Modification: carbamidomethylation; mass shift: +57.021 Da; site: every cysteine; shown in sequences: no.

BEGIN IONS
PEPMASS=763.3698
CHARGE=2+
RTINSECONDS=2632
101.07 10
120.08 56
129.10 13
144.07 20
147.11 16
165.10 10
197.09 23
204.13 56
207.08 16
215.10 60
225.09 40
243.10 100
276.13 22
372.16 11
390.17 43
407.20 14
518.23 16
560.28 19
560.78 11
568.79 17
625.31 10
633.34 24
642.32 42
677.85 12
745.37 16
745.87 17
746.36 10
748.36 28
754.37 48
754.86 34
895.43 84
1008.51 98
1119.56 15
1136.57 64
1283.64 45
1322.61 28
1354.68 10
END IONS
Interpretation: [Acetyl]-EAFQLFDRTGDGK
Certainty: near certain, 99%
PTMs: acetylation on the N-terminus
Calculated mass: 1524.7209 Da
Error: +2.7 ppm
Stretches of unproven order: R8-D11
Fragment assignments: immonium Q 101.07, immonium F 120.08, y1-H2O 129.10, a1 144.07, y1 147.11, y2 204.13, a2 215.10, b2-H2O 225.09, b2 243.10, int(FQ) 276.13, b3-H2O 372.16, b3 390.17, b4 518.23, y10-NH3^2+ 560.28, y10^2+ 568.79, y6 633.34, y11^2+ 642.32, y12^2+ 677.85, y7 748.36, parent-H2O^2+ 754.37, parent-NH3^2+ 754.86, y8 895.43, y9 1008.51, y10-NH3 1119.56, y10 1136.57, y11 1283.64, b11 1322.61, y12 1354.68

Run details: The sample analysed here came from Homo sapiens. The study builds a mass spectrometry based draft of the human proteome from many human tissues, body fluids and cell lines, with the aim of detecting as many proteins as possible, including 'missing proteins'. These runs appear to be the adopted collection in which each sample was split into about 24 fractions, each measured separately. Cleaved with trypsin. Fragmentation technique: HCD.